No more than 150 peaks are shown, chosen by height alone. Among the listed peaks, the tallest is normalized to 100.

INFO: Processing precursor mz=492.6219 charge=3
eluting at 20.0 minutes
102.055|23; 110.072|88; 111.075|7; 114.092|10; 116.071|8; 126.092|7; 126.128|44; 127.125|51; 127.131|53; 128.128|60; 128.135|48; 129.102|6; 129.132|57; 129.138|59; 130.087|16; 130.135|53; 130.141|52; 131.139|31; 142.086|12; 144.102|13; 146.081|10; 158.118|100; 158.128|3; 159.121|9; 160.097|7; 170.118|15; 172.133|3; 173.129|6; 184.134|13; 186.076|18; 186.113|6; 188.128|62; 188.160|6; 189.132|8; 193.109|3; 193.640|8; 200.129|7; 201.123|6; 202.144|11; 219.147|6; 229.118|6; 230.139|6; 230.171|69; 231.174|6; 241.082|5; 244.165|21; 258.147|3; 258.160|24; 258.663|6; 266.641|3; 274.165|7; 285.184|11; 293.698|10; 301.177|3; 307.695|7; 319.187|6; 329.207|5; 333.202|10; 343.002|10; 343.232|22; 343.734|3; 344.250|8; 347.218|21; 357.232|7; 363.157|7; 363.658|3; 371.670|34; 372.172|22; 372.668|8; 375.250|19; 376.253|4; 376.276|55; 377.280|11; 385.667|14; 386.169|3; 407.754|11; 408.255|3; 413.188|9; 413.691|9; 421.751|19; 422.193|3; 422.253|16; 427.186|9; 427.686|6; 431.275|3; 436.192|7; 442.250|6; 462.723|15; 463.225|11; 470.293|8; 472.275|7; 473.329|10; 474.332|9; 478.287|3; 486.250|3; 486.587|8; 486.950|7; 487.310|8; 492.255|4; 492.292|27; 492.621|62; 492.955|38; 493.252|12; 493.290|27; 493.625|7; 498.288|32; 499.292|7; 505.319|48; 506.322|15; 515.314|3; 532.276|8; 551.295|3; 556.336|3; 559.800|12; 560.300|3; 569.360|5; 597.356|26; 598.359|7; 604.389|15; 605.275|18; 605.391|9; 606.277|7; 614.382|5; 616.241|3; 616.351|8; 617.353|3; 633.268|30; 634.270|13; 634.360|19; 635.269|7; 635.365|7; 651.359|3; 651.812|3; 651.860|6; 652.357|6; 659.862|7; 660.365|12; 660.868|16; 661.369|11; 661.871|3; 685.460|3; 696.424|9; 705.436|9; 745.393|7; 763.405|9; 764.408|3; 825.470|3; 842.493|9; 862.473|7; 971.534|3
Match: (+229.16)-REVVEEEK(+229.16), very strong, 99%
PTMs: a TMT 6/10/11-plex tag on the N-terminus and a TMT 6/10/11-plex tag on K8; Chemical formula: C58[13C]8H112N14[15N]2O21; Calculated monoisotopic mass: 1474.8397 Da; Precursor error: +2.8 ppm; Matched intensity: 50%; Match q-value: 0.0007; Source protein: Myosin-binding protein C, fast-type (Mybpc2, Q5XKE0); Residues: 187-194; Organism: Mus musculus; Residues whose order the peaks leave open: none
Peaks accounted for: 102.055 -> E immonium, 126.128 -> reporter ion, 127.125 -> reporter ion, 127.131 -> reporter ion, 128.128 -> reporter ion, 128.135 -> reporter ion, 129.132 -> reporter ion, 129.138 -> reporter ion, 130.135 -> reporter ion, 130.141 -> reporter ion, 131.139 -> reporter ion, 193.640 -> b1++, 230.171 -> cleaved tag, 231.174 -> cleaved tag M+1, 258.160 -> b2++, 258.663 -> b2++ M+1, 307.695 -> b3++, 357.232 -> b4++, 376.276 -> y1, 377.280 -> y1 M+1, 421.751 -> b5++, 422.253 -> b5++ M+1, 486.950 -> parent-NH3+++, 487.310 -> y2-H2O, 492.621 -> parent+++, 492.955 -> parent+++ M+1, 493.290 -> parent+++ M+2, 493.625 -> parent+++ M+3, 498.288 -> b2-NH3, 499.292 -> b2-NH3 M+1, 505.319 -> y2, 506.322 -> y2 M+1, 515.314 -> b2, 597.356 -> b3-NH3, 598.359 -> b3-NH3 M+1, 614.382 -> b3, 616.351 -> y3-H2O, 617.353 -> y3-H2O M+1, 634.360 -> y3, 635.365 -> y3 M+1, 696.424 -> b4-NH3, 745.393 -> y4-H2O, 763.405 -> y4, 764.408 -> y4 M+1, 825.470 -> b5-NH3, 842.493 -> b5, 862.473 -> y5, 971.534 -> b6

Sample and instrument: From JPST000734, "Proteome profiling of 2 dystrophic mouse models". The sample was taken from Mus musculus. Sample details: strain: C57BL/6 background; material: tibialis anterior muscle; health: mixed: healthy and Duchenne muscular dystrophy models; time: 16 weeks of age; multiplexed genotypes: wild type, mdx, mdx52 (3 mice each); fraction: IEF fraction 55. enzyme=trypsin. Which instrument and fragmentation? Q Exactive and HCD.